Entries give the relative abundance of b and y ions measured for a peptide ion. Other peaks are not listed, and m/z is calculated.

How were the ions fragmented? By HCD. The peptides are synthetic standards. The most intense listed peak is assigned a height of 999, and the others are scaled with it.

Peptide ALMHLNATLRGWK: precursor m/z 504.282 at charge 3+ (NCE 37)
-----
147.1128: 180 (y1)
185.1284: 369 (b2)
316.1689: 27 (b3)
330.2030: 14 (y5++)
333.1921: 30 (y2)
380.7269: 19 (y6++)
390.2136: 87 (y3)
416.2454: 95 (y7++)
453.2278: 113 (b4)
473.2669: 153 (y8++)
529.8089: 260 (y9++)
546.3147: 106 (y4)
561.3160: 29 (b10++)
566.3119: 64 (b5)
589.8268: 138 (b11++)
598.3384: 621 (y10++)
659.3987: 214 (y5)
663.8586: 184 (y11++)
680.3549: 74 (b6)
720.4006: 50 (y12++)
751.3920: 33 (b7)
760.4464: 291 (y6)
831.4835: 340 (y7)
945.5265: 999 (y8)
965.5237: 16 (b9)
1058.6106: 722 (y9)
1178.6462: 17 (b11)
1195.6694: 35 (y10)
-----

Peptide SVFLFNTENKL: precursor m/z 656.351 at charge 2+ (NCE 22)
-----
132.1019: 42 (y1)
187.1077: 525 (b2)
260.1969: 101 (y2)
334.1761: 692 (b3)
374.2398: 111 (y3)
433.2243: 17 (y7++)
447.2602: 357 (b4)
489.7664: 25 (y8++)
503.2824: 67 (y4)
563.3006: 999 (y9++)
590.8035: 164 (b10++)
594.3286: 144 (b5)
604.3301: 131 (y5)
612.8348: 22 (y10++)
708.3715: 61 (b6)
718.3730: 417 (y6)
809.4192: 36 (b7)
865.4414: 966 (y7)
938.4618: 28 (b8)
978.5255: 458 (y8)
1052.5048: 54 (b9)
1125.5939: 802 (y9)
1180.5997: 77 (b10)
-----

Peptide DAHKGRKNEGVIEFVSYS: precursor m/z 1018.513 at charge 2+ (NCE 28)
-----
269.1132: 44 (y2)
324.1302: 156 (b3)
356.1452: 30 (y3)
452.2252: 125 (b4)
455.2137: 14 (y4)
509.2467: 15 (b5)
547.2785: 17 (b10++)
596.8127: 67 (b11++)
602.2820: 39 (y5)
653.3547: 147 (b12++)
665.3478: 29 (b6)
717.8760: 369 (b13++)
731.3246: 20 (y6)
791.4102: 631 (b14++)
793.4427: 48 (b7)
840.9445: 999 (b15++)
844.4087: 33 (y7)
856.9520: 25 (y15++)
884.4604: 426 (b16++)
907.4857: 46 (b8)
925.4814: 74 (y16++)
943.4771: 70 (y8)
960.9999: 183 (y17++)
965.9921: 414 (b17++)
1000.4986: 43 (y9)
1036.5283: 63 (b9)
1192.6182: 73 (b11)
1305.7021: 63 (b12)
1434.7448: 27 (b13)
-----

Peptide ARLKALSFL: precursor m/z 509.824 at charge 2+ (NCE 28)
-----
132.1019: 305 (y1)
228.1455: 92 (b2)
279.1703: 999 (y2)
327.2265: 102 (b6++)
341.2296: 46 (b3)
366.2024: 202 (y3)
370.7425: 160 (b7++)
444.2767: 698 (b8++)
469.3245: 216 (b4)
479.2864: 36 (y4)
540.3616: 280 (b5)
550.3235: 22 (y5)
653.4457: 935 (b6)
740.4777: 787 (b7)
791.5026: 67 (y7)
887.5461: 191 (b8)
-----

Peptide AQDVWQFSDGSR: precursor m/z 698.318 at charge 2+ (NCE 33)
-----
175.1190: 61 (y1)
200.1030: 502 (b2)
262.1510: 14 (y2)
315.1299: 999 (b3)
319.1725: 544 (y3)
414.1983: 141 (b4)
434.1994: 69 (y4)
491.7225: 16 (y8++)
521.2314: 241 (y5)
600.2776: 70 (b5)
668.2998: 487 (y6)
728.3362: 17 (b6)
796.3584: 514 (y7)
875.4046: 10 (b7)
982.4377: 990 (y8)
1081.5061: 190 (y9)
1196.5331: 442 (y10)
-----

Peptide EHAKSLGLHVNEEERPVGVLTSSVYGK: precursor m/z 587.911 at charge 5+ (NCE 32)
-----
147.1128: 188 (y1)
184.1024: 10 (y3++)
185.0958: 16 (b5+++)
204.1343: 503 (y2)
233.6366: 25 (y4++)
267.1088: 420 (b2)
277.1526: 21 (y5++)
320.6687: 49 (y6++)
325.1786: 18 (b9+++)
333.6821: 23 (b6++)
338.1459: 163 (b3)
362.1928: 36 (b7++)
367.1976: 997 (y3)
371.1925: 71 (y7++)
396.2158: 26 (b11+++)
418.7349: 35 (b8++)
427.7346: 23 (y8++)
439.2299: 11 (b12+++)
466.2660: 320 (y4)
487.2643: 268 (b9++)
536.7985: 150 (b10++)
553.2980: 580 (y5)
577.2921: 134 (b15+++)
593.8200: 46 (b11++)
640.3301: 902 (y6)
642.6658: 63 (b17+++)
658.3413: 69 (b12++)
661.6729: 817 (b18+++)
666.3569: 28 (b6)
694.6957: 999 (b19+++)
700.6955: 38 (y19+++)
722.8626: 28 (b13++)
723.3784: 90 (b7)
732.3904: 261 (b20+++)
741.3777: 653 (y7)
746.4119: 78 (y14++)
757.3973: 67 (y21+++)
766.0730: 49 (b21+++)
795.0837: 20 (b22+++)
795.0920: 20 (y22+++)
810.9332: 39 (y15++)
824.0944: 32 (b23+++)
824.1027: 32 (y23+++)
836.4625: 53 (b8)
854.4618: 77 (y8)
865.4344: 35 (b15++)
875.4545: 39 (y16++)
932.4760: 62 (y17++)
992.0058: 139 (b18++)
1041.5399: 98 (b19++)
-----

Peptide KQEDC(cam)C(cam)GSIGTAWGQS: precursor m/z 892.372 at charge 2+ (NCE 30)
-----
106.0499: 65 (y1)
234.1084: 716 (y2)
257.1608: 146 (b2)
291.1299: 511 (y3)
386.2034: 154 (b3)
477.2092: 744 (y4)
483.1762: 96 (b8++)
501.2303: 312 (b4)
548.2463: 256 (y5)
618.7528: 96 (b11++)
649.2940: 112 (y6)
654.2714: 191 (b12++)
661.2610: 212 (b5)
706.3155: 231 (y7)
747.3110: 266 (b13++)
775.8218: 265 (b14++)
819.3995: 173 (y8)
821.2916: 230 (b6)
878.3131: 258 (b7)
965.3452: 559 (b8)
1078.4292: 960 (b9)
1135.4507: 225 (b10)
1236.4983: 364 (b11)
1307.5355: 999 (b12)
1493.6147: 175 (b13)
-----

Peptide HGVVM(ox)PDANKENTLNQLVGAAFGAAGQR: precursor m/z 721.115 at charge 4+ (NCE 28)
-----
175.1190: 49 (y1)
195.0876: 23 (b2)
270.6336: 46 (b5++)
294.1561: 33 (b3)
303.1775: 42 (y2)
353.6852: 147 (y7++)
360.1990: 290 (y3)
376.6734: 60 (b7++)
389.2037: 41 (y8++)
393.2245: 134 (b4)
412.1920: 32 (b8++)
431.2361: 225 (y4)
453.2330: 22 (y10++)
469.2134: 28 (b9++)
470.5541: 21 (b13+++)
502.2732: 224 (y5)
502.7672: 119 (y11++)
508.2488: 52 (b14+++)
533.2609: 14 (b10++)
540.2599: 264 (b5)
546.2631: 180 (b15+++)
559.2947: 999 (y6)
588.9493: 815 (b16+++)
597.7822: 26 (b11++)
623.3386: 27 (y13++)
626.6440: 506 (b17+++)
654.8037: 69 (b12++)
659.6668: 188 (b18+++)
678.6740: 222 (b19+++)
702.3530: 121 (b20+++)
705.3275: 144 (b13++)
706.3631: 736 (y7)
726.0320: 41 (b21+++)
752.3396: 25 (b7)
761.8696: 268 (b14++)
777.4002: 368 (y8)
818.8911: 157 (b15++)
823.3767: 43 (b8)
848.4373: 178 (y9)
882.9203: 588 (b16++)
905.4588: 962 (y10)
937.4196: 42 (b9)
939.4623: 326 (b17++)
988.9966: 58 (b18++)
1004.5272: 360 (y11)
1017.5073: 133 (b19++)
1053.0259: 92 (b20++)
1088.5444: 120 (b21++)
1117.6113: 45 (y12)
-----

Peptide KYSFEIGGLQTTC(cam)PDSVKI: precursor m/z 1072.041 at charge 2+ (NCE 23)
-----
260.1969: 821 (y2)
292.1656: 245 (b2)
446.2973: 494 (y4)
655.3086: 402 (b5)
658.3770: 712 (y6)
768.3926: 999 (b6)
818.4077: 377 (y7)
825.4141: 155 (b7)
882.4356: 163 (b8)
892.9116: 273 (b16++)
919.4553: 204 (y8)
995.5197: 491 (b9)
1006.4933: 433 (b18++)
1007.9932: 288 (y18++)
1020.5031: 334 (y9)
1123.5782: 290 (b10)
1148.5616: 301 (y10)
1224.6259: 174 (b11)
1318.6671: 241 (y12)
1325.6736: 153 (b12)
1375.6886: 456 (y13)
-----

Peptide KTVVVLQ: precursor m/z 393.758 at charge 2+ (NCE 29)
-----
147.0764: 999 (y1)
230.1499: 32 (b2)
260.1605: 317 (y2)
329.2183: 70 (b3)
359.2289: 15 (y3)
428.2867: 207 (b4)
458.2973: 5 (y4)
527.3552: 501 (b5)
640.4392: 220 (b6)
-----

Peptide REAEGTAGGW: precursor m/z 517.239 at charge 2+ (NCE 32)
-----
205.0972: 773 (y1)
262.1186: 471 (y2)
286.1510: 23 (b2)
319.1401: 128 (y3)
322.6536: 16 (b6++)
357.1881: 28 (b3)
358.1721: 22 (b7++)
386.6828: 23 (b8++)
390.1772: 44 (y4)
486.2307: 136 (b4)
491.2249: 9 (y5)
543.2521: 58 (b5)
548.2463: 8 (y6)
644.2998: 234 (b6)
715.3369: 401 (b7)
772.3584: 592 (b8)
829.3799: 999 (b9)
-----